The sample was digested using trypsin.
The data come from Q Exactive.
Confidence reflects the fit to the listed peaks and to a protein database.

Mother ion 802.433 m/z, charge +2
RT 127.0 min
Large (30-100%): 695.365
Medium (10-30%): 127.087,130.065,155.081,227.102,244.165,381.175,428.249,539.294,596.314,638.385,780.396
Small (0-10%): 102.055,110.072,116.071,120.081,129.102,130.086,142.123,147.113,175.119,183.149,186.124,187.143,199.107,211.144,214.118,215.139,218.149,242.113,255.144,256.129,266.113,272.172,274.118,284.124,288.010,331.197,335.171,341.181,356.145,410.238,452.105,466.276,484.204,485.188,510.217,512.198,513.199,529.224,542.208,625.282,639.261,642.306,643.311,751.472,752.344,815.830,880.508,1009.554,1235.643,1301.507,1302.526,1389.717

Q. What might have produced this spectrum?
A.
#1 ITPGPEEEIPIPSPK: high, 99%

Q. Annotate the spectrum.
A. y(13) 2+ 695.365 | y(2) 244.165 | y(4) 428.249 | internal-PG 155.081 | y(6) 638.385 | internal-PG-CO 127.087 | internal-PGPE 381.175 | internal-PE 227.102 | y(1)-H2O 129.102 | y(13) 1389.717 | b(2) 215.139 | a(2) 187.143 | y(1) 147.113 | y(4)-H2O 410.238 | y(3) 331.197 | internal-IP 211.144 | internal-PGPEEE 639.261 | internal-PEE 356.145 | internal-TP 199.107 | internal-PGPEE 510.217 | y(1)-NH3 130.086 | internal-PEEE 485.188 | y(8) 880.508 | y(7) 751.472 | internal-TPG 256.129 | internal-GPE 284.124 | y(11) 1235.643 | y(9) 1009.554 | internal-IP-CO 183.149 | E immonium 102.055 | internal-GPE-H2O 266.113

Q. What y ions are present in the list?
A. y1, y2, y3, y4, y6, y7, y8, y9, y11 and y13.

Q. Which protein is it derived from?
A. LIM zinc-binding domain-containing protein (A0A8L7TGA5), residues 158 to 172 (other genes whose proteins hold it: 2).

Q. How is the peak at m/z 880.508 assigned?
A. At m/z 880.508: y(8), corresponding to the last 8 residues (EIPIPSPK), charge 1+.